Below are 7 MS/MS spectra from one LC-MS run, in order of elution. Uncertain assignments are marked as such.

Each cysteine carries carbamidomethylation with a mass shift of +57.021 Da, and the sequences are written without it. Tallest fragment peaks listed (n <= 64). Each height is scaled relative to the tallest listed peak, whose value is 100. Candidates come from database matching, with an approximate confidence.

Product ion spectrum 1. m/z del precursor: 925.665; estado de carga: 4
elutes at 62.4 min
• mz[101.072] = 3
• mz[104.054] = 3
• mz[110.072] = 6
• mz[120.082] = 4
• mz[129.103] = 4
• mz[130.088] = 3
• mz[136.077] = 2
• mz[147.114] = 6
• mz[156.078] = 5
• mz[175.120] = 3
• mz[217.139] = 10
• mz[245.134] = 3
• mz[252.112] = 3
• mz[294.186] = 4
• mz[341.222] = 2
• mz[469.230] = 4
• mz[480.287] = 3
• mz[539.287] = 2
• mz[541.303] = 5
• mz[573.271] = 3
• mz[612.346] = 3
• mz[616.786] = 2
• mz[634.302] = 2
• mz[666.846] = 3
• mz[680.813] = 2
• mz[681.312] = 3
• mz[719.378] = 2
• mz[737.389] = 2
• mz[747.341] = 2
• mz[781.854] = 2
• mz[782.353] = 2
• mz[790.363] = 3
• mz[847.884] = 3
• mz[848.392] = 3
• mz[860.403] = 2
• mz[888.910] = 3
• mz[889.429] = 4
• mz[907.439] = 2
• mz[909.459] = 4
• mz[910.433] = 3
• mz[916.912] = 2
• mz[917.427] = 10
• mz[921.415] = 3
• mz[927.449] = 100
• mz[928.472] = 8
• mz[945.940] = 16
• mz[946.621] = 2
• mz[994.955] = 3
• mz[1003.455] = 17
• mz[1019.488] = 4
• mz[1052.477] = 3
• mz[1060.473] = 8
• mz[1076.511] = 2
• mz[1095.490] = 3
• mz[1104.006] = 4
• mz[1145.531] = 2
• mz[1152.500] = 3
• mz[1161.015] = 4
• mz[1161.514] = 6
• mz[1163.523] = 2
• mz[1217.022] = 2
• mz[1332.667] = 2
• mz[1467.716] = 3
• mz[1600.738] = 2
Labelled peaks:
y1+	147.11
y2+	294.19
y5+	539.29
y7+	737.39
y11+	1332.67
y11++	666.85
y15++	860.40
y16++	888.91
y17++	917.43
y18++	945.94
y19++	1003.46
y20++	1060.47
y21++	1104.01
y22++	1161.02
b2+	245.13
b4+	469.23
b6+	719.38
b9+	1019.49
b10+	1076.51
b11+	1163.52
b15++	790.36
y1-H2O+	129.10
y1-NH3+	130.09
y19-NH3++	994.96
y21-NH3++	1095.49
y22-NH3++	1152.50
b11-H2O+	1145.53
b11-H2O++	573.27
b12-H2O++	616.79
b13-H2O++	680.81
b13-NH3++	681.31
b15-NH3++	781.85
a2+	217.14
Q immonium	101.07
M immonium	104.05
H immonium	110.07
F immonium	120.08
Y immonium	136.08
b15-NH3++ isotope	782.35
y22++ isotope	1161.51
What it could be:
#1 MISHLHDGQGSSQNSNN[Deamidated]GGGGSQDYFERPTSGTFK with an M+1 precursor: very likely, 90%
Observed mass: 3698.631 Da (M+1 peak)

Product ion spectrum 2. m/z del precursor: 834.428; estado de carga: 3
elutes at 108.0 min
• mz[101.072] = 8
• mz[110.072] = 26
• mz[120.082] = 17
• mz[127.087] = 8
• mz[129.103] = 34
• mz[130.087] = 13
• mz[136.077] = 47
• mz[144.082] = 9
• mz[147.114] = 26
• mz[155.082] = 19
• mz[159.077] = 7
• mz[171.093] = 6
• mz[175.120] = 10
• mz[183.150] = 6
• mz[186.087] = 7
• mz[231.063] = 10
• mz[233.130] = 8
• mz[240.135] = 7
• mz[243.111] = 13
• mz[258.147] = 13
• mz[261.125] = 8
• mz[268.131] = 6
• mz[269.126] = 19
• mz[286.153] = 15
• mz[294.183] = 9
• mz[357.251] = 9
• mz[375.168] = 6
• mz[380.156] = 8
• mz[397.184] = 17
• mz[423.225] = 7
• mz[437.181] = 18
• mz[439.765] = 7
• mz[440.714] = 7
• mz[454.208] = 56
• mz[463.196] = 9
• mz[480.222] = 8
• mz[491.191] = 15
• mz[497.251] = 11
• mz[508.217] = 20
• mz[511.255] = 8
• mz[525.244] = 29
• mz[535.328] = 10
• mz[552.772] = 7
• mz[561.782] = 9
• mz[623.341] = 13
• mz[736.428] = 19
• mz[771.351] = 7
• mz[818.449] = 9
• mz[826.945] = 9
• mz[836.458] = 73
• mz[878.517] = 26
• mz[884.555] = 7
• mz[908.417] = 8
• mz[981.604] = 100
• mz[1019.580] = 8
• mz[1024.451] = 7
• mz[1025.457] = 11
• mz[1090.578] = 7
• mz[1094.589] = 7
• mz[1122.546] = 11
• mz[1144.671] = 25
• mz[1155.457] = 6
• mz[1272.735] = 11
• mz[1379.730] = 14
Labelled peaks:
y1+	147.11
y2+	294.18
y5+	535.33
y8+	878.52
y8++	439.77
y10+	1094.59
y13+	1379.73
b2+	231.06
b7+	771.35
b8+	908.42
b9++	511.26
b10+	1122.55
b10++	561.78
y1-H2O+	129.10
y1-NH3+	130.09
b10-H2O++	552.77
H immonium	110.07
F immonium	120.08
What it could be:
#1 DN[Deamidated]SEKPVHLTPSTSEPFVGLAFK: very likely, 90%
Observed mass: 2500.262 Da

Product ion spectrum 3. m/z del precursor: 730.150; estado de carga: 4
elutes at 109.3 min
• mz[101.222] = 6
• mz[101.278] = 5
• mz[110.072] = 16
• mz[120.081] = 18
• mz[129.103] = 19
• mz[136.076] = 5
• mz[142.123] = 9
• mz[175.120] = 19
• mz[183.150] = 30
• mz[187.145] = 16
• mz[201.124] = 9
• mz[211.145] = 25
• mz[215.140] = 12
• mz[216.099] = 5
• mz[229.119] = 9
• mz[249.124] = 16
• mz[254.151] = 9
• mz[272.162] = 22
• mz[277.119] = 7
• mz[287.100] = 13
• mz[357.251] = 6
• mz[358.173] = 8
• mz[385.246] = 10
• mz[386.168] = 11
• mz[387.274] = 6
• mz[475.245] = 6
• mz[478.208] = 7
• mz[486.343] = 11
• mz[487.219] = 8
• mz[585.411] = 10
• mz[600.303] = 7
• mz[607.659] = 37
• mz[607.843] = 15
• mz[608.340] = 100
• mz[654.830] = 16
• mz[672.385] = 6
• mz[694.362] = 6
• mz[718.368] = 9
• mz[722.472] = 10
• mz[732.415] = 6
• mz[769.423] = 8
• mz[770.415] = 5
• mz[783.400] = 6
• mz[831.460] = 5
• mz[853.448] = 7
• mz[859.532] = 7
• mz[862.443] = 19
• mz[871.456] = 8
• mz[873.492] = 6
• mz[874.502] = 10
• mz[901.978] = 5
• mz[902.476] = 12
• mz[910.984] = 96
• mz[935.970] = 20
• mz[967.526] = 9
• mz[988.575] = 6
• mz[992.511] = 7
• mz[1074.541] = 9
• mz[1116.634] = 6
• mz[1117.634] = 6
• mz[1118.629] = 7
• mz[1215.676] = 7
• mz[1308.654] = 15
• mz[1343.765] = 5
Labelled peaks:
y1+	175.12
y3+	387.27
y4+	486.34
y5+	585.41
y6+	722.47
y7+	859.53
y8+	988.58
y9+	1116.63
y11+	1343.77
y11++	672.39
y13++	769.42
y16++	910.98
y16+++	607.66
y17++	967.53
b2+	215.14
b6+	600.30
b9+	871.46
y16-H2O++	901.98
y16-NH3++	902.48
b8-NH3+	783.40
b9-H2O+	853.45
a2+	187.15
int IP-CO	183.15
int IS	201.12
int IP	211.15
int ISA-H2O	254.15
int ISA	272.16
int N[Deamidated]GN	287.10
int ISAL	385.25
int N[Deamidated]GNV	386.17
int PGEGH	478.21
H immonium	110.07
y9+ isotope	1117.63
y9+ 2nd isotope	1118.63
What it could be:
#1 LTN[Deamidated]GNVISALIPGEGHNLQEHHVVLVR: likely, 80%
#2 LTNGN[Deamidated]VISALIPGEGHNLQEHHVVLVR: long shot, 15%
Observed mass: 2916.571 Da

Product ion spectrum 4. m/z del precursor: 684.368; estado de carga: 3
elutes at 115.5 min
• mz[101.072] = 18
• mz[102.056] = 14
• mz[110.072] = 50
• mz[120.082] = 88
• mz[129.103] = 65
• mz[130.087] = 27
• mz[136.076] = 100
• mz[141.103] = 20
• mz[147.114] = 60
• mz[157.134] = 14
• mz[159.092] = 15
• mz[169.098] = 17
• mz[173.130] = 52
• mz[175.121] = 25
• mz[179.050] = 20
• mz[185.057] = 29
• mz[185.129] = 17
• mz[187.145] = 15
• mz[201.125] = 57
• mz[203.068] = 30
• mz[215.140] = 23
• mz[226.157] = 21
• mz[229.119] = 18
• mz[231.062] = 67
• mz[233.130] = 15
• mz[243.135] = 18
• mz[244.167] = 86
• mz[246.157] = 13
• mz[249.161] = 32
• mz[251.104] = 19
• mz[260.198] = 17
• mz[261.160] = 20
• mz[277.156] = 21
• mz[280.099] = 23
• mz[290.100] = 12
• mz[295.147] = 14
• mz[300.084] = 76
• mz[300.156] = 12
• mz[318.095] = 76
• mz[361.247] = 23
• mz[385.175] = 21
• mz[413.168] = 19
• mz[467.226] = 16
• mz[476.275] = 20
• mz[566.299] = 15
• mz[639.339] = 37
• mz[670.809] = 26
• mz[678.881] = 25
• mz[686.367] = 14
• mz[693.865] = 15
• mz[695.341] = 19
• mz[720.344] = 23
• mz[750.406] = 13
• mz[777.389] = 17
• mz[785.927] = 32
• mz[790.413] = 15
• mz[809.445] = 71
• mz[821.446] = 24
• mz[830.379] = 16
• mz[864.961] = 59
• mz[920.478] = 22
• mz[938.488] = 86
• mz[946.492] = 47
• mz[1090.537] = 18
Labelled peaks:
y1+	147.11
y2+	244.17
y13++	678.88
b2+	229.12
b4+	467.23
b5+	566.30
b6+	695.34
b10+	1090.54
b12++	670.81
b13++	720.34
y1-H2O+	129.10
y1-NH3+	130.09
y2-H2O+	226.16
a2+	201.13
E immonium	102.06
H immonium	110.07
What it could be:
#1 DLTHVEPPSNIDVILAAPK plus a sodium ion in place of a proton (+21.982 Da), site not determined: very likely, 90%
Observed mass: 2050.082 Da

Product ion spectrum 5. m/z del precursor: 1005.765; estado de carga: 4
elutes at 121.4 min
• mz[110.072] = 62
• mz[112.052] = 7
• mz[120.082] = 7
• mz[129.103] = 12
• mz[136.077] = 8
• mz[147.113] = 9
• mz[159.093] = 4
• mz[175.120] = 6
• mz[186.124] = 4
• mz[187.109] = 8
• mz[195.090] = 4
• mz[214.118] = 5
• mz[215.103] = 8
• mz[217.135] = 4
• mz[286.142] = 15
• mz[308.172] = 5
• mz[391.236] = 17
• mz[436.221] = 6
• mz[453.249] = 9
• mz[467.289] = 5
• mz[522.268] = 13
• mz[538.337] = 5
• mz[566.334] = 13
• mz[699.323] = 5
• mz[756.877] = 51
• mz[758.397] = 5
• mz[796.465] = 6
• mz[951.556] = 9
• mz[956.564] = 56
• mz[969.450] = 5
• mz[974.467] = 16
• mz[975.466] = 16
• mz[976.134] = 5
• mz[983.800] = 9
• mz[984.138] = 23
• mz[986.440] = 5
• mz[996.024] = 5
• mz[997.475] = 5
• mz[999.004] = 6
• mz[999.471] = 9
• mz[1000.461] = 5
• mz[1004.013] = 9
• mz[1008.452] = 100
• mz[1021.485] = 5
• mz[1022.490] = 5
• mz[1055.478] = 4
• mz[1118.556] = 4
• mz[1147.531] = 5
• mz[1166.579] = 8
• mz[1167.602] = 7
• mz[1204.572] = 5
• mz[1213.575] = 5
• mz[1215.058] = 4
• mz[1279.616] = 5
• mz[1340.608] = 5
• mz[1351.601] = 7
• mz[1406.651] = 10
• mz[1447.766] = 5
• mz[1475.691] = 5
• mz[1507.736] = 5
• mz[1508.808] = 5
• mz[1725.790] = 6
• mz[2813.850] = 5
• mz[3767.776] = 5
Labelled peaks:
y1+	147.11
y3+	391.24
y9+	956.56
b2+	215.10
b3+	286.14
b5+	522.27
b9+	999.47
b13++	699.32
b26++	1406.65
b27+++	983.80
b28+++	1021.49
y1-H2O+	129.10
a2+	187.11
int AVH	308.17
int PGALN	453.25
int PGALNI	566.33
H immonium	110.07
F immonium	120.08
b27+++ isotope	984.14
What it could be:
#1 DVAVHPENHPDSVLVDVREPTEFGDGHIPGALNIPFK with an M+2 precursor: very likely, 85%
Observed mass: 4019.031 Da (M+2 peak)

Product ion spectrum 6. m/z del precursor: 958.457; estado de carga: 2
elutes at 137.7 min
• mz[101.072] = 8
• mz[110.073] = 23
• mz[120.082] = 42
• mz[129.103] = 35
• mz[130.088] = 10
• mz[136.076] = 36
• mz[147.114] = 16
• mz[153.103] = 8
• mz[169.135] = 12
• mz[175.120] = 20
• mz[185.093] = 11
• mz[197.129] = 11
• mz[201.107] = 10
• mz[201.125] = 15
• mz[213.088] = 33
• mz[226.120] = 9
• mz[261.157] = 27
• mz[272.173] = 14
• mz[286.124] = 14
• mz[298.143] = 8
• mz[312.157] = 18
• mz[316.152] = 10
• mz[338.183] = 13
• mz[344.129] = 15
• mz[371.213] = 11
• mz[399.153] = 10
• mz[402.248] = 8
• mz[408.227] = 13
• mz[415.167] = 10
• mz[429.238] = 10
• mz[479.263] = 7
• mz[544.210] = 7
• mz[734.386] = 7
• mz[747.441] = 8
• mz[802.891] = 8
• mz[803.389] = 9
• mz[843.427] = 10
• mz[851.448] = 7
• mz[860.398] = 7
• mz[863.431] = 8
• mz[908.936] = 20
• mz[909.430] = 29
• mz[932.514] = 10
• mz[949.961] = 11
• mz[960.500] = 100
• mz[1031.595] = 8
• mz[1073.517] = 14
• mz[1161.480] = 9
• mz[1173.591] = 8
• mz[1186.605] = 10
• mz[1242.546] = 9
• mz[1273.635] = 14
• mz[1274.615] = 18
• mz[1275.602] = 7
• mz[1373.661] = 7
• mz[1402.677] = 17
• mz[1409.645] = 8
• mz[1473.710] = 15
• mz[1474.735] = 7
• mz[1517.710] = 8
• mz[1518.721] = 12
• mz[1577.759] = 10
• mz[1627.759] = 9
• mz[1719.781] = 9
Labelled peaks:
y1+	147.11
y2+	261.16
y3+	408.23
y4+	479.26
y10+	1073.52
y11+	1186.61
y12+	1273.64
y13+	1402.68
y14+	1473.71
y15++	802.89
y16+	1719.78
y16++	860.40
y17++	908.94
b2+	197.13
b3+	312.16
y1-H2O+	129.10
y1-NH3+	130.09
a2+	169.14
p-NH3++	949.96
int PDM	344.13
int PDMA	415.17
int PDMAE	544.21
F immonium	120.08
y15++ isotope	803.39
y17++ isotope	909.43
What it could be:
#1 VPDMAESITEGTLAAFNK and a sodium ion in place of a proton (+21.982 Da), position not fixed by the fragments: very likely, 90%
Observed mass: 1914.899 Da

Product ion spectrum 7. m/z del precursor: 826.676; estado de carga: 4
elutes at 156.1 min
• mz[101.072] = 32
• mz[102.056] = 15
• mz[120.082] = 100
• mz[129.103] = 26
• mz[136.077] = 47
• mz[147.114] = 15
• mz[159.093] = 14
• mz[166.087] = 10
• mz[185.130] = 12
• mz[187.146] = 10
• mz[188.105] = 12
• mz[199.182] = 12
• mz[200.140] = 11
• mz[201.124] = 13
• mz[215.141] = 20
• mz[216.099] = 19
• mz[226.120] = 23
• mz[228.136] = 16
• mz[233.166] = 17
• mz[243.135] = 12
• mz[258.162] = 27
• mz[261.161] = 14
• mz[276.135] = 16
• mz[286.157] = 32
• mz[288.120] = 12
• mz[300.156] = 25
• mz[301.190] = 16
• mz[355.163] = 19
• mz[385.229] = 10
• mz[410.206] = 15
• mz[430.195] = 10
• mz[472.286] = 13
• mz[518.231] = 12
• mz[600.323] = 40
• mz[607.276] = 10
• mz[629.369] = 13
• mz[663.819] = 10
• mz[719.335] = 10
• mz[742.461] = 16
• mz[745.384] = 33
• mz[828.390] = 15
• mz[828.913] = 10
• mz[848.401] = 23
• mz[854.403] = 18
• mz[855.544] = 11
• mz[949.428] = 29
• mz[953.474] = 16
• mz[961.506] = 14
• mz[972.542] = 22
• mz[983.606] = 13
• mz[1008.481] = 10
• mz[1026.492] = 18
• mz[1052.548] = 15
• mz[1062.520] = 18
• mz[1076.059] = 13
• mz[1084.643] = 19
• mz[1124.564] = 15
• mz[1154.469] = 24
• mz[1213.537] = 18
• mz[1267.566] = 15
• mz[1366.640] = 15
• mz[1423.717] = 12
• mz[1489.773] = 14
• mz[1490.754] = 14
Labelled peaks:
y1+	147.11
y5+	600.32
y8+	972.54
y12+	1489.77
y12++	745.38
b5+	410.21
b11+	1026.49
y1-H2O+	129.10
b11-H2O+	1008.48
int GGL	228.14
int AID	300.16
int PQE	355.16
int PQEY	518.23
Q immonium	101.07
E immonium	102.06
F immonium	120.08
Y immonium	136.08
What it could be:
#1 GPPGTPYEGGLFQVAIDIPQEYPFKPPQMK with an M+2 precursor: toss-up, 60%
Observed mass: 3302.675 Da (M+2 peak)

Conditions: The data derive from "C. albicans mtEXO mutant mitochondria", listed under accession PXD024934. Source species: Candida albicans. Conditions of this sample: material: isolated mitochondria; extract: FASP trypsin digest. Protein digestion was performed with trypsin. Spectra were acquired by HCD fragmentation; the instrument was LTQ Orbitrap Elite.